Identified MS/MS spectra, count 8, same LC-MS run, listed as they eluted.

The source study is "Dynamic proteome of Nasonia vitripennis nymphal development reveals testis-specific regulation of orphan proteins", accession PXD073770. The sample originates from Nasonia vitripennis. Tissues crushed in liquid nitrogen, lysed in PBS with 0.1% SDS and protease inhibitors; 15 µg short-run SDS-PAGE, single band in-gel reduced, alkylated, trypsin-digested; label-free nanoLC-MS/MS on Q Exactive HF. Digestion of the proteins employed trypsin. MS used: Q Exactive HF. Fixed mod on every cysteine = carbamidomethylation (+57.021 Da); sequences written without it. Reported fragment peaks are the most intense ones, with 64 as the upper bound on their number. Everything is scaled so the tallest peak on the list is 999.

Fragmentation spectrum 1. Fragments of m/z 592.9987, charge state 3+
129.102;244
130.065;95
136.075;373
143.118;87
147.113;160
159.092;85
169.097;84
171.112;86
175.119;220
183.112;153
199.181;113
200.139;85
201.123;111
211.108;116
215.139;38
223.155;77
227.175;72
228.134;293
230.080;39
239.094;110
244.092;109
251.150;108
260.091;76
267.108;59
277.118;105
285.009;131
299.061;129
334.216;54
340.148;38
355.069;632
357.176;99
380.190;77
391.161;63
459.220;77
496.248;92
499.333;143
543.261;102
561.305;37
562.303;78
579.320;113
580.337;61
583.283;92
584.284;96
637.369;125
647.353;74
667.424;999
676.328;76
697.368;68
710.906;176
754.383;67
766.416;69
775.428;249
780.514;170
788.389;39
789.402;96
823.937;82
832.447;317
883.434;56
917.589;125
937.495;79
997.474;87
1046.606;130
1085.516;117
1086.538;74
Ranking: {"LNEFNIEHLPAPVKR": "very high"}
Elemental formula: C81H129N23O22
Observed mass: 1775.974 Da
Annotated peaks:
129.102;244 = ?
130.065;95 = ?
136.075;373 = ?
143.118;87 = ?
147.113;160 = ?
159.092;85 = ?
169.097;84 = int PA
171.112;86 = ?
175.119;220 = y1
183.112;153 = ?
199.181;113 = ?
200.139;85 = a2
201.123;111 = ?
211.108;116 = b2-NH3
215.139;38 = ?
223.155;77 = int HL-CO
227.175;72 = ?
228.134;293 = b2
230.080;39 = ?
239.094;110 = ?
244.092;109 = int NE
251.150;108 = int HL
260.091;76 = ?
267.108;59 = int EH
277.118;105 = int EF
285.009;131 = ?
299.061;129 = ?
334.216;54 = y6 2+
340.148;38 = b3-NH3
355.069;632 = ?
357.176;99 = b3
380.190;77 = int IEH
391.161;63 = int NEF
459.220;77 = ?
496.248;92 = ?
499.333;143 = y4
543.261;102 = ?
561.305;37 = ?
562.303;78 = ?
579.320;113 = ?
580.337;61 = ?
583.283;92 = ?
584.284;96 = ?
637.369;125 = y11 2+
647.353;74 = ?
667.424;999 = y6
676.328;76 = ?
697.368;68 = ?
710.906;176 = y12 2+
754.383;67 = ?
766.416;69 = y13-H2O 2+
775.428;249 = y13 2+
780.514;170 = y7
788.389;39 = ?
789.402;96 = ?
823.937;82 = y14-NH3 2+
832.447;317 = y14 2+
883.434;56 = ?
917.589;125 = ?
937.495;79 = ?
997.474;87 = b8
1046.606;130 = y9
1085.516;117 = ?
1086.538;74 = ?

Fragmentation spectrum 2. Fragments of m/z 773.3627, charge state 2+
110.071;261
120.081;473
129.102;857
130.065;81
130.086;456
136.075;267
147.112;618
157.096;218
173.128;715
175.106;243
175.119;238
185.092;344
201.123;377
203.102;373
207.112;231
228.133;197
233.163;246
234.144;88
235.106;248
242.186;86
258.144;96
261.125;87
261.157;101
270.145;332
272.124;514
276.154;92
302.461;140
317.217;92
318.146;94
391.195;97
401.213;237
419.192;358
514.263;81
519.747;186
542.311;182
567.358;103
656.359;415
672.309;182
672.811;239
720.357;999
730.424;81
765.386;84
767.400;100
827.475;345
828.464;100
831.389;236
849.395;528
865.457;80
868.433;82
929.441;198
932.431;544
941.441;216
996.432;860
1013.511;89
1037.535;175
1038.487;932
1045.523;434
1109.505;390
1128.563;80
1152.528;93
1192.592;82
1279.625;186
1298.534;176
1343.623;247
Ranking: {"TTSFLM(+15.99)EPTM(+15.99)VEK": "very high"}
Elemental formula: C66H108N14O24S2
Observed mass: 1544.711 Da
Annotated peaks:
110.071;261 = ?
120.081;473 = Imm-F
129.102;857 = y1-H2O
130.065;81 = ?
130.086;456 = y1-NH3
136.075;267 = ?
147.112;618 = y1
157.096;218 = ?
173.128;715 = ?
175.106;243 = a2
175.119;238 = ?
185.092;344 = b2-H2O
201.123;377 = ?
203.102;373 = b2
207.112;231 = ?
228.133;197 = ?
233.163;246 = ?
234.144;88 = ?
235.106;248 = ?
242.186;86 = ?
258.144;96 = y2-H2O
261.125;87 = ?
261.157;101 = ?
270.145;332 = ?
272.124;514 = b3-H2O
276.154;92 = y2
302.461;140 = ?
317.217;92 = ?
318.146;94 = ?
391.195;97 = ?
401.213;237 = ?
419.192;358 = b4-H2O
514.263;81 = ?
519.747;186 = ?
542.311;182 = ?
567.358;103 = ?
656.359;415 = y6-CH4SO
672.309;182 = y11 2+
672.811;239 = y11 2+ M+1
720.357;999 = y6
730.424;81 = ?
765.386;84 = ?
767.400;100 = ?
827.475;345 = ?
828.464;100 = ?
831.389;236 = y7-H2O
849.395;528 = y7
865.457;80 = ?
868.433;82 = ?
929.441;198 = ?
932.431;544 = y8-CH4SO
941.441;216 = ?
996.432;860 = y8
1013.511;89 = ?
1037.535;175 = ?
1038.487;932 = ?
1045.523;434 = y9-CH4SO
1109.505;390 = y9
1128.563;80 = ?
1152.528;93 = ?
1192.592;82 = y10-CH4SO
1279.625;186 = y11-CH4SO
1298.534;176 = ?
1343.623;247 = y11

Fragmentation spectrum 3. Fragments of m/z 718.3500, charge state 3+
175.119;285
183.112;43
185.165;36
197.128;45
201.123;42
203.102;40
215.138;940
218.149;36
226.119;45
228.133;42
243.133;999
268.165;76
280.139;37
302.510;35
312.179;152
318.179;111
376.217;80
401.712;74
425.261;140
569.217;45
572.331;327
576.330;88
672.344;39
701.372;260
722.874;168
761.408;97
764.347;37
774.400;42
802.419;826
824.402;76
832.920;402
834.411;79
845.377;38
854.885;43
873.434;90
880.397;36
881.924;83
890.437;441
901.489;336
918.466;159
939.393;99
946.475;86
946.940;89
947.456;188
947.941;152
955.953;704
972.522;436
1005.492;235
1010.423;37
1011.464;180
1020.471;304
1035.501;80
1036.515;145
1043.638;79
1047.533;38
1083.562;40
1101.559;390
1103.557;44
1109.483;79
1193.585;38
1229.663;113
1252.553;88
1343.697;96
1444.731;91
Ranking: {"IEMDGYTNKEAVTEFLHR": "very high"}
Elemental formula: C94H145N25O31S
Observed mass: 2152.028 Da
Annotated peaks:
175.119;285 = y1
183.112;43 = int VT-H2O
185.165;36 = ?
197.128;45 = ?
201.123;42 = int VT
203.102;40 = ?
215.138;940 = a2
218.149;36 = ?
226.119;45 = ?
228.133;42 = ?
243.133;999 = b2
268.165;76 = ?
280.139;37 = ?
302.510;35 = ?
312.179;152 = y2
318.179;111 = ?
376.217;80 = ?
401.712;74 = y6 2+
425.261;140 = y3
569.217;45 = ?
572.331;327 = y4
576.330;88 = ?
672.344;39 = y11 2+
701.372;260 = y5
722.874;168 = y12 2+
761.408;97 = ?
764.347;37 = ?
774.400;42 = ?
802.419;826 = y6
824.402;76 = y14-NH3 2+
832.920;402 = y14 2+
834.411;79 = ?
845.377;38 = ?
854.885;43 = ?
873.434;90 = ?
880.397;36 = ?
881.924;83 = y15-NH3 2+
890.437;441 = y15 2+
901.489;336 = y7
918.466;159 = ?
939.393;99 = ?
946.475;86 = ?
946.940;89 = y16-H2O 2+
947.456;188 = y16-NH3 2+
947.941;152 = ?
955.953;704 = y16 2+
972.522;436 = y8
1005.492;235 = ?
1010.423;37 = ?
1011.464;180 = y17-H2O 2+
1020.471;304 = y17 2+
1035.501;80 = ?
1036.515;145 = ?
1043.638;79 = ?
1047.533;38 = ?
1083.562;40 = y9-H2O
1101.559;390 = y9
1103.557;44 = ?
1109.483;79 = ?
1193.585;38 = ?
1229.663;113 = y10
1252.553;88 = b11
1343.697;96 = y11
1444.731;91 = y12

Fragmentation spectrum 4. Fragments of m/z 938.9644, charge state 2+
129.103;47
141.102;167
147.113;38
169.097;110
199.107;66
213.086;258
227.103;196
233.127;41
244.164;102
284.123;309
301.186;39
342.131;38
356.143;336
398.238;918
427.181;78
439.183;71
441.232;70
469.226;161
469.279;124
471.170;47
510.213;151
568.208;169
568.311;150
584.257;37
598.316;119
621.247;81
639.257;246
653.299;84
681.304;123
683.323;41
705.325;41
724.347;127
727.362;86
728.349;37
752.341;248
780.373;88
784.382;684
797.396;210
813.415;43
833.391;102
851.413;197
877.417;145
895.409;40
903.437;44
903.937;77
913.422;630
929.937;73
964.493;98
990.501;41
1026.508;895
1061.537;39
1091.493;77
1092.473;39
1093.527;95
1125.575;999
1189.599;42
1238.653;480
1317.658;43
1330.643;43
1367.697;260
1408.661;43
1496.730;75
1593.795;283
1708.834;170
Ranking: {"APDPEEIVLEGEEAPGPK": "very high"}
Elemental formula: C82H129N19O31
Observed mass: 1875.914 Da
Annotated peaks:
129.103;47 = y1-H2O
141.102;167 = a2
147.113;38 = y1
169.097;110 = b2
199.107;66 = int PE-CO
213.086;258 = int PD
227.103;196 = int PE
233.127;41 = ?
244.164;102 = y2
284.123;309 = b3
301.186;39 = y3
342.131;38 = int DPE
356.143;336 = int PEE
398.238;918 = y4
427.181;78 = int EEAP
439.183;71 = int PDPE
441.232;70 = ?
469.226;161 = int PEEI
469.279;124 = y5
471.170;47 = int DPEE
510.213;151 = b5
568.208;169 = ?
568.311;150 = ?
584.257;37 = ?
598.316;119 = y6
621.247;81 = b6-H2O
639.257;246 = b6
653.299;84 = ?
681.304;123 = int PDPEEI
683.323;41 = ?
705.325;41 = ?
724.347;127 = a7
727.362;86 = y7
728.349;37 = ?
752.341;248 = b7
780.373;88 = ?
784.382;684 = y8
797.396;210 = y15 2+
813.415;43 = ?
833.391;102 = b8-H2O
851.413;197 = b8
877.417;145 = ?
895.409;40 = y9-H2O
903.437;44 = y17 2+
903.937;77 = y17 2+ M+1
913.422;630 = y9
929.937;73 = ?
964.493;98 = b9
990.501;41 = ?
1026.508;895 = y10
1061.537;39 = ?
1091.493;77 = ?
1092.473;39 = ?
1093.527;95 = b10
1125.575;999 = y11
1189.599;42 = ?
1238.653;480 = y12
1317.658;43 = ?
1330.643;43 = ?
1367.697;260 = y13
1408.661;43 = b13
1496.730;75 = y14
1593.795;283 = y15
1708.834;170 = y16

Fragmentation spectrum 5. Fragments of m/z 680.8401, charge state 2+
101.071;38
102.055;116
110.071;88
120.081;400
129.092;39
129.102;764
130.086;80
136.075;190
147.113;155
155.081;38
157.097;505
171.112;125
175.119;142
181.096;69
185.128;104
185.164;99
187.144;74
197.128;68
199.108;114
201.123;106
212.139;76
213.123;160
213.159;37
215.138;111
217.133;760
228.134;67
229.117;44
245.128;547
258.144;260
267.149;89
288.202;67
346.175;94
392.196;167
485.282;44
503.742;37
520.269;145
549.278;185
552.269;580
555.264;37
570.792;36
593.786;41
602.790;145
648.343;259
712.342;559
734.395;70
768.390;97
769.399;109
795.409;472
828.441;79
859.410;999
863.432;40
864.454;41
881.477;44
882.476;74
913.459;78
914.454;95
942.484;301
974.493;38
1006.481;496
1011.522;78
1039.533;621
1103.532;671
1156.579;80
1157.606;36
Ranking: {"GVTPFFYNM(+15.99)IR": "very high"}
Elemental formula: C64H93N15O16S
Observed mass: 1359.666 Da
Annotated peaks:
101.071;38 = ?
102.055;116 = ?
110.071;88 = ?
120.081;400 = Imm-F
129.092;39 = ?
129.102;764 = a2
130.086;80 = ?
136.075;190 = Imm-Y
147.113;155 = ?
155.081;38 = ?
157.097;505 = b2
171.112;125 = int TP-CO
175.119;142 = y1
181.096;69 = int TP-H2O
185.128;104 = ?
185.164;99 = ?
187.144;74 = ?
197.128;68 = ?
199.108;114 = int TP
201.123;106 = int VT
212.139;76 = ?
213.123;160 = ?
213.159;37 = ?
215.138;111 = ?
217.133;760 = int PF-CO
228.134;67 = ?
229.117;44 = ?
245.128;547 = int PF
258.144;260 = b3
267.149;89 = ?
288.202;67 = y2
346.175;94 = int TPF
392.196;167 = int PFF
485.282;44 = y4-CH4SO
503.742;37 = y7 2+
520.269;145 = y8-CH4SO 2+
549.278;185 = y4
552.269;580 = y8 2+
555.264;37 = ?
570.792;36 = y9-CH4SO 2+
593.786;41 = y9-H2O 2+
602.790;145 = y9 2+
648.343;259 = y5-CH4SO
712.342;559 = y5
734.395;70 = ?
768.390;97 = ?
769.399;109 = ?
795.409;472 = y6-CH4SO
828.441;79 = ?
859.410;999 = y6
863.432;40 = ?
864.454;41 = ?
881.477;44 = ?
882.476;74 = ?
913.459;78 = ?
914.454;95 = ?
942.484;301 = y7-CH4SO
974.493;38 = ?
1006.481;496 = y7
1011.522;78 = ?
1039.533;621 = y8-CH4SO
1103.532;671 = y8
1156.579;80 = ?
1157.606;36 = ?

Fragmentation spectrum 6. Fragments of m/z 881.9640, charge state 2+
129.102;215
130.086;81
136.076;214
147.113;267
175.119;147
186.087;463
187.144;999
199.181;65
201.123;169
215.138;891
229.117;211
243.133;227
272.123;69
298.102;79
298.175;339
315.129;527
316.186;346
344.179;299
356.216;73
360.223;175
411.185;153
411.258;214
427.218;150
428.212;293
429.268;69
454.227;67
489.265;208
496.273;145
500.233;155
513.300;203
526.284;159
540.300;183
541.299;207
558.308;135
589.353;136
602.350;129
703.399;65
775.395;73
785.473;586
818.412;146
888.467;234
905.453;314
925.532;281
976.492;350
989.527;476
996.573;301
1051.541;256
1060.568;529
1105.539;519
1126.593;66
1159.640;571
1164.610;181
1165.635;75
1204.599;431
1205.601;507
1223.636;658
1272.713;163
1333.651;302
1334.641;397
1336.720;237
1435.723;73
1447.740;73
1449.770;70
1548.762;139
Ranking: {"VEVGDVIYIEANSGAVK": "high"}
Elemental formula: C78H127N19O27
Observed mass: 1761.913 Da
Annotated peaks:
129.102;215 = y1-H2O
130.086;81 = y1-NH3
136.076;214 = Imm-Y
147.113;267 = y1
175.119;147 = ?
186.087;463 = ?
187.144;999 = ?
199.181;65 = ?
201.123;169 = a2
215.138;891 = ?
229.117;211 = b2
243.133;227 = ?
272.123;69 = ?
298.102;79 = ?
298.175;339 = ?
315.129;527 = ?
316.186;346 = ?
344.179;299 = ?
356.216;73 = ?
360.223;175 = ?
411.185;153 = ?
411.258;214 = ?
427.218;150 = ?
428.212;293 = ?
429.268;69 = ?
454.227;67 = ?
489.265;208 = ?
496.273;145 = ?
500.233;155 = b5
513.300;203 = ?
526.284;159 = y10 2+
540.300;183 = ?
541.299;207 = ?
558.308;135 = ?
589.353;136 = ?
602.350;129 = ?
703.399;65 = ?
775.395;73 = y8
785.473;586 = ?
818.412;146 = ?
888.467;234 = y9
905.453;314 = ?
925.532;281 = ?
976.492;350 = ?
989.527;476 = ?
996.573;301 = ?
1051.541;256 = y10
1060.568;529 = ?
1105.539;519 = ?
1126.593;66 = ?
1159.640;571 = ?
1164.610;181 = y11
1165.635;75 = ?
1204.599;431 = ?
1205.601;507 = ?
1223.636;658 = ?
1272.713;163 = ?
1333.651;302 = ?
1334.641;397 = ?
1336.720;237 = ?
1435.723;73 = y14
1447.740;73 = ?
1449.770;70 = ?
1548.762;139 = ?
Further peaks fit a co-eluting peptide: TITLEVEASDTIENVK/2 at m/z 881.46, with b2 at 215.138 | b3 at 316.186 | y3 at 360.223 | b4 at 429.268 | y4 at 489.265 | b5 at 558.308 | y5 at 602.350 | y6 at 703.399 | y8 at 905.453 | y9 at 976.492 | y10 at 1105.539 | y11 at 1204.599 | y12 at 1333.651

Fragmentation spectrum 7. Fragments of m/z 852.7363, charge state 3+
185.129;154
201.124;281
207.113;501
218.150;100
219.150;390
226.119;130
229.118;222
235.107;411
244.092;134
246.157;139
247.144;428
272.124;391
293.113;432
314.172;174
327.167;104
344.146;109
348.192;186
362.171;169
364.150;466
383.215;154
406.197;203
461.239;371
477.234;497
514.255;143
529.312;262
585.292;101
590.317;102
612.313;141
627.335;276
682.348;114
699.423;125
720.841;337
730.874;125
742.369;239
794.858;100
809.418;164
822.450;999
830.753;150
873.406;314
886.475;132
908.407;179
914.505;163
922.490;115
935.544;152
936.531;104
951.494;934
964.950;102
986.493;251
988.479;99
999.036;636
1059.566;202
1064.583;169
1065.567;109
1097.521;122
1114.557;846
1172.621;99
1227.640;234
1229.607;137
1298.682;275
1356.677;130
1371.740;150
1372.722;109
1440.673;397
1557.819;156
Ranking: {"GVDLDQLLDM(+15.99)PNDQLMDLMHAR": "very high"}
Elemental formula: C106H174N30O37S3
Observed mass: 2555.187 Da
Annotated peaks:
185.129;154 = ?
201.124;281 = ?
207.113;501 = ?
218.150;100 = ?
219.150;390 = ?
226.119;130 = ?
229.118;222 = ?
235.107;411 = ?
244.092;134 = ?
246.157;139 = y2
247.144;428 = ?
272.124;391 = b3
293.113;432 = ?
314.172;174 = y5 2+
327.167;104 = ?
344.146;109 = int DLD
348.192;186 = ?
362.171;169 = ?
364.150;466 = ?
383.215;154 = y3
406.197;203 = ?
461.239;371 = ?
477.234;497 = ?
514.255;143 = y4
529.312;262 = ?
585.292;101 = ?
590.317;102 = ?
612.313;141 = ?
627.335;276 = y5
682.348;114 = ?
699.423;125 = ?
720.841;337 = y12 2+
730.874;125 = ?
742.369;239 = y6
794.858;100 = ?
809.418;164 = ?
822.450;999 = ?
830.753;150 = ?
873.406;314 = y7
886.475;132 = ?
908.407;179 = y15 2+
914.505;163 = ?
922.490;115 = ?
935.544;152 = ?
936.531;104 = ?
951.494;934 = b9-H2O
964.950;102 = y16 2+
986.493;251 = y8
988.479;99 = ?
999.036;636 = ?
1059.566;202 = ?
1064.583;169 = ?
1065.567;109 = ?
1097.521;122 = y9-NH3
1114.557;846 = y9
1172.621;99 = ?
1227.640;234 = ?
1229.607;137 = ?
1298.682;275 = ?
1356.677;130 = ?
1371.740;150 = ?
1372.722;109 = ?
1440.673;397 = y12
1557.819;156 = ?

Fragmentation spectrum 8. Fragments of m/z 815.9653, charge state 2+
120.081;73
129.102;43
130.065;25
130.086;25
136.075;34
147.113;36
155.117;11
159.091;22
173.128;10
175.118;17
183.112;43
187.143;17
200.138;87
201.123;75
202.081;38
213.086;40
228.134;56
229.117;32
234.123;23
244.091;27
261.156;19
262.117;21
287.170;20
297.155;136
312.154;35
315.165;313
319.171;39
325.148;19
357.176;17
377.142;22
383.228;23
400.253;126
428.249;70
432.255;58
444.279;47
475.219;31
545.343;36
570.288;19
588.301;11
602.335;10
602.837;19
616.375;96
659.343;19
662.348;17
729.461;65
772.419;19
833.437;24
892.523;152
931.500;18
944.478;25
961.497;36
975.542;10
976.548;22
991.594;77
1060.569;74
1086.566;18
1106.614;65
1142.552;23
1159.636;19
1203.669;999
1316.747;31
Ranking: {"LSNLPDVYIAIISGR": "very high"}
Elemental formula: C74H123N19O22
Observed mass: 1629.916 Da
Annotated peaks:
120.081;73 = ?
129.102;43 = ?
130.065;25 = ?
130.086;25 = ?
136.075;34 = Imm-Y
147.113;36 = ?
155.117;11 = ?
159.091;22 = ?
173.128;10 = a2
175.118;17 = y1
183.112;43 = b2-H2O
187.143;17 = ?
200.138;87 = ?
201.123;75 = b2
202.081;38 = int SN
213.086;40 = int PD
228.134;56 = ?
229.117;32 = ?
234.123;23 = ?
244.091;27 = ?
261.156;19 = ?
262.117;21 = ?
287.170;20 = a3
297.155;136 = b3-H2O
312.154;35 = int PDV
315.165;313 = b3
319.171;39 = y3
325.148;19 = ?
357.176;17 = ?
377.142;22 = ?
383.228;23 = ?
400.253;126 = a4
428.249;70 = b4
432.255;58 = y4
444.279;47 = ?
475.219;31 = int PDVY
545.343;36 = y5
570.288;19 = ?
588.301;11 = int PDVYI
602.335;10 = y11 2+
602.837;19 = ?
616.375;96 = y6
659.343;19 = ?
662.348;17 = ?
729.461;65 = y7
772.419;19 = ?
833.437;24 = ?
892.523;152 = y8
931.500;18 = ?
944.478;25 = ?
961.497;36 = ?
975.542;10 = ?
976.548;22 = ?
991.594;77 = y9
1060.569;74 = ?
1086.566;18 = ?
1106.614;65 = y10
1142.552;23 = ?
1159.636;19 = ?
1203.669;999 = y11
1316.747;31 = y12
Further peaks fit a co-eluting peptide: LNENVVQEMLELAK/2 at m/z 815.43, with y1 at 147.113 | b2 at 228.134 | b3 at 357.176 | b5 at 570.288 | y7 at 833.437 | y8 at 961.497 | y9 at 1060.569 | y10 at 1159.636